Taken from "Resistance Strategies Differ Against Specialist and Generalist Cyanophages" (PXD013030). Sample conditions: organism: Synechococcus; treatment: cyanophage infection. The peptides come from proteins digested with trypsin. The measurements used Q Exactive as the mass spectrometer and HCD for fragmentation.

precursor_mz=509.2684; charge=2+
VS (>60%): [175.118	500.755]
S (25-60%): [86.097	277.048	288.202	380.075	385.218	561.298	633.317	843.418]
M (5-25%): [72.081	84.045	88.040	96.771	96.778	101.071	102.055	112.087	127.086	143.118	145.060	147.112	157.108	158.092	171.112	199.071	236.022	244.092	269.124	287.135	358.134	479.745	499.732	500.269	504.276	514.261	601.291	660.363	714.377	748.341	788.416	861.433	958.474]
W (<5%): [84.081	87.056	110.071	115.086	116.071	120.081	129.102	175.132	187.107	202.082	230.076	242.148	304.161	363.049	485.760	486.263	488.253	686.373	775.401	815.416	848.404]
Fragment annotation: 175.12 y1, 304.16 y2, 504.28 y4, 633.32 y5, 748.34 y6, 861.43 y7, 385.22 b3, 514.26 b4, 601.29 b5, 714.38 b6, 843.42 b7, 157.11 y1-H2O, 158.09 y1-NH3, 287.14 y2-NH3, 486.26 y4-H2O, 500.27 parent-H2O^2, 500.76 parent-NH3^2, 84.05 imm(E-H2O), 86.10 imm(L/I), 88.04 imm(D), 102.06 imm(E), 112.09 imm(R-NH3)
Best hit: RLDESLER (0.99)
Modifications: none; Precursor error: -2.8 ppm; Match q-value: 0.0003; Measured neutral mass: 1016.522 Da; Stretches of unproven order: none